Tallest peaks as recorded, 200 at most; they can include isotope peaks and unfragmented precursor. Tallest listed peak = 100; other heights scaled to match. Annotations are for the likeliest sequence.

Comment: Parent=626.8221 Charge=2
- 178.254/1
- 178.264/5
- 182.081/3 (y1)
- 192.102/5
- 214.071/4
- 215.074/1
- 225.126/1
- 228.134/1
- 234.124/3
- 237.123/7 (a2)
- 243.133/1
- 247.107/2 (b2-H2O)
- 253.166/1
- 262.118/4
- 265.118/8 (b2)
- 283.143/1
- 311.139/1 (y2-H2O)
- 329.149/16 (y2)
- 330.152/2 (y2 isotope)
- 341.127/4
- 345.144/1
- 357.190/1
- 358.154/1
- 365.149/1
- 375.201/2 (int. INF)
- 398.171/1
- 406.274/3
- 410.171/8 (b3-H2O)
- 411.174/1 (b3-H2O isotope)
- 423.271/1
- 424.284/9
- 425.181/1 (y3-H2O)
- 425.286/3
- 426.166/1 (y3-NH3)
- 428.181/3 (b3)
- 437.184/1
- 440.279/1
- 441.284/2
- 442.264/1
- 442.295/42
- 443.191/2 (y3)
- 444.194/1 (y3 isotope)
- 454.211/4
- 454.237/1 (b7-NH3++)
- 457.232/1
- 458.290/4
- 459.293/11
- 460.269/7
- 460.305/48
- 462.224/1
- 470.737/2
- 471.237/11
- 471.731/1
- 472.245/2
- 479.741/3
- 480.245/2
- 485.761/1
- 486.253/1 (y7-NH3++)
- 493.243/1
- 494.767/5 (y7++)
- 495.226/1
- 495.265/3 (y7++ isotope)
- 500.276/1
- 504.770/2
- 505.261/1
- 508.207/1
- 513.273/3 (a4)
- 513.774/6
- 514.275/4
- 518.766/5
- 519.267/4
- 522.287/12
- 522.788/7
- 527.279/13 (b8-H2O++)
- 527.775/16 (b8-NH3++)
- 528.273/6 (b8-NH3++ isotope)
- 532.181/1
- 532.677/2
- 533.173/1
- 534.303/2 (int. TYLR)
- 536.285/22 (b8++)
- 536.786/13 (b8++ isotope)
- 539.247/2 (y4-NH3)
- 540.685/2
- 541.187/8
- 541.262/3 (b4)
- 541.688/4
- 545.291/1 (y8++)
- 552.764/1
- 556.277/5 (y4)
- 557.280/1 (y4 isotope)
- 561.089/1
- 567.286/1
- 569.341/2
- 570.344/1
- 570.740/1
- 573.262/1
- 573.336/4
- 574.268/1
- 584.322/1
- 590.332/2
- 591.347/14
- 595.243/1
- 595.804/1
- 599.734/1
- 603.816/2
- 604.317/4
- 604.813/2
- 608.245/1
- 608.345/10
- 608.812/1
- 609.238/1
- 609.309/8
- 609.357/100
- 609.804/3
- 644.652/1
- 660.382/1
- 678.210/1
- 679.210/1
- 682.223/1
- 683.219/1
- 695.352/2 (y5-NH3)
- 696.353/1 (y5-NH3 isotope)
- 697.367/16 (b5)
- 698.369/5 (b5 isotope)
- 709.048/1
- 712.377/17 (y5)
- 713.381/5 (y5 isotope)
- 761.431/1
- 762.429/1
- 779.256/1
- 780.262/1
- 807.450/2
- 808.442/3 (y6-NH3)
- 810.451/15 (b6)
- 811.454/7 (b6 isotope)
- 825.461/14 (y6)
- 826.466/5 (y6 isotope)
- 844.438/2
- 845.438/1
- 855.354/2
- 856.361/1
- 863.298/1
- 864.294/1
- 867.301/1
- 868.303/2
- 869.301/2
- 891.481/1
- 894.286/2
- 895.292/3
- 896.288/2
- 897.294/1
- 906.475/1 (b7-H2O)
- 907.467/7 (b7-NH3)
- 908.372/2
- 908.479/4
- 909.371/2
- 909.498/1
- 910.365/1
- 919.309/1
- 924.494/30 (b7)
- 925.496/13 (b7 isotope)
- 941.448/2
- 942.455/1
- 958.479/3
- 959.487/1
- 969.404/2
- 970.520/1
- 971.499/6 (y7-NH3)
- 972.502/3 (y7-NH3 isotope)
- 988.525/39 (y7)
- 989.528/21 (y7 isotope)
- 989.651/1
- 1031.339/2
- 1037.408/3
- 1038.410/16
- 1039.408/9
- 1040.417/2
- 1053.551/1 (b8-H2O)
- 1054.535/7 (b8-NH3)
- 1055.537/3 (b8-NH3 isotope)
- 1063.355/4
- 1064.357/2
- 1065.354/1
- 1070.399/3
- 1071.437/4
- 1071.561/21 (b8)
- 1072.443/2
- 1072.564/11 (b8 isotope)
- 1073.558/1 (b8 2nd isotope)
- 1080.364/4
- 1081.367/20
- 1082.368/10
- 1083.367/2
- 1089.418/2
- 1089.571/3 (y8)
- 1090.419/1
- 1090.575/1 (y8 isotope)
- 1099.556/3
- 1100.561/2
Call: YTYLRINFY (prob. 0.99)
PTMs: none
Formula: C62H85N13O15
Matched intensity: 42%
Bonds covered: 8 of 8
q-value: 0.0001
Protein: FACT complex subunit SPT16 (SUPT16H, Q9Y5B9)
Location: 565-573
Organism: Homo sapiens
Neutral mass: 1251.630 Da
Probable second peptide in the scan: YAYPYSYYY (2+), giving 345.14 -> y2, 398.17 -> b3, 495.23 -> b4, 508.21 -> y3, 595.24 -> y4, 855.35 -> y6

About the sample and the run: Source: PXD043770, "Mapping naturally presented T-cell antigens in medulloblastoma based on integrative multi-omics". The sample derives from Homo sapiens. Experimental condition: material: brain tumor tissue; clinical group: medulloblastoma; extract: HLA class I immunoprecipitation (W6/32). The peptides were not produced by a protease digestion step. MS/MS on Orbitrap Fusion Lumos, fragmentation by CID.